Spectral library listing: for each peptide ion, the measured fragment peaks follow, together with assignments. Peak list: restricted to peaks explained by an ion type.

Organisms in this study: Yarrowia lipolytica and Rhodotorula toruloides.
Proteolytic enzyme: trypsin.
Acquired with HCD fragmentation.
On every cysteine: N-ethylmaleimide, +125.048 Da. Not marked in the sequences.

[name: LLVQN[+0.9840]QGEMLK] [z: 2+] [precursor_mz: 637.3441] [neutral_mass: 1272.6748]
(130.086 3) y1-NH3
(147.113 8) y1
(185.165 8) LV-CO internal
(199.180 65) a2
(213.159 5) LV internal
(227.175 68) b2
(228.134 11) VQ internal
(260.197 5) y2
(326.245 9) b3
(343.161 3) VQN[+0.9840] internal
(391.238 7) y3
(465.723 7) y8-H2O^2
(474.728 10) y8^2
(515.749 6) y9-NH3^2
(520.280 2) y4
(524.262 30) y9^2
(577.303 12) y5
(580.803 5) y10^2
(688.335 4) y6-NH3
(705.361 15) y6
(820.387 58) y7
(930.435 8) y8-H2O
(931.419 27) y8-NH3
(948.445 73) y8
(1014.490 3) b9
(1047.513 100) y9
(1160.597 10) y10
Conf.: 99%

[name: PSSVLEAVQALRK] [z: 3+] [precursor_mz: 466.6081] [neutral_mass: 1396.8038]
(157.096 15) a2
(185.091 13) b2
(254.113 6) b3-H2O
(256.128 8) SSV-H2O internal
(272.122 5) b3
(274.138 5) SSV internal
(299.687 10) y5-NH3^2
(303.212 5) y2
(308.199 10) y5^2
(353.181 7) b4-H2O
(357.734 11) y6^2
(371.191 12) b4
(393.252 12) y7^2
(416.297 14) y3
(457.774 8) y8^2
(460.604 5) precursor-H2O^3
(484.275 12) b5
(487.333 43) y4
(514.316 26) y9^2
(563.850 13) y10^2
(595.309 6) b6-H2O
(598.365 18) y5-NH3
(607.366 51) y11^2
(613.318 27) b6
(615.393 86) y5
(641.876 7) y12-H2O^2
(650.882 100) y12^2
(656.362 5) a7
(666.344 11) b7-H2O
(684.355 41) b7
(714.461 22) y6
(783.421 5) b8
(785.497 26) y7
(914.540 22) y8
(1027.624 14) y9
Conf.: 99%

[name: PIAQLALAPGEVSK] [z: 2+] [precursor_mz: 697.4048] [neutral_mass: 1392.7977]
(147.113 11) y1
(183.149 69) a2
(211.144 38) b2
(234.144 12) y2
(282.182 31) b3
(383.193 10) PGEV internal
(410.242 51) b4
(495.328 13) a5
(523.326 35) b5
(594.363 32) b6
(616.333 100) y6
(687.368 71) y7
(707.450 15) b7
(778.480 16) b8
(800.455 51) y8
(871.490 77) y9
(984.574 55) y10
(1112.640 36) y11
(1183.671 69) y12
Conf.: 99%

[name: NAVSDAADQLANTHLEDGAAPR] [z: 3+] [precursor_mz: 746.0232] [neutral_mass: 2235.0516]
(158.092 21) a2
(186.087 22) b2
(267.145 3) b3-H2O
(268.128 5) b3-NH3
(272.172 5) y2
(285.155 27) b3
(471.267 13) y5
(586.291 4) y6
(590.789 3) y11^2
(626.307 8) y12^2
(682.851 6) y13^2
(715.338 8) y7
(737.871 3) y14-H2O^2
(738.367 8) y14-NH3^2
(795.879 3) y15-NH3^2
(804.392 19) y15^2
(828.419 8) y8
(830.899 3) y16-H2O^2
(839.910 20) y16^2
(875.429 20) y17^2
(924.424 3) y18-NH3^2
(932.943 21) y18^2
(965.478 9) y9
(967.453 10) b10-H2O
(976.458 100) y19^2
(1016.983 5) y20-H2O^2
(1025.991 32) y20^2
(1066.517 13) y10
(1180.570 13) y11
(1251.607 16) y12
(1364.687 5) y13
Conf.: 99%

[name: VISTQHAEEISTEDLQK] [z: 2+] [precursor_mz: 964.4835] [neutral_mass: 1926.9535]
(110.071 10) imm(H)
(129.102 12) y1-H2O
(147.112 21) y1
(185.164 28) a2
(213.158 21) b2
(257.159 16) y2-H2O
(258.144 21) y2-NH3
(275.171 23) y2
(383.228 13) b4-H2O
(388.255 40) y3
(433.157 12) STED internal
(503.282 23) y4
(638.359 20) a6
(666.357 37) b6
(700.340 35) y12^2
(733.372 21) y6
(737.393 45) b7
(770.859 18) b14^2
(814.890 27) y14^2
(820.407 50) y7
(858.408 100) y15^2
(866.437 19) b8
(914.951 18) y16^2
(933.483 34) y8
(955.475 53) precursor-H2O^2
(995.480 48) b9
(1062.530 23) y9
(1108.563 56) b10
(1191.574 51) y10
(1262.611 82) y11
(1399.671 75) y12
(1425.694 13) b13
(1527.727 10) y13
(1540.711 44) b14
(1653.807 30) b15
(1715.795 10) y15
Conf.: 99%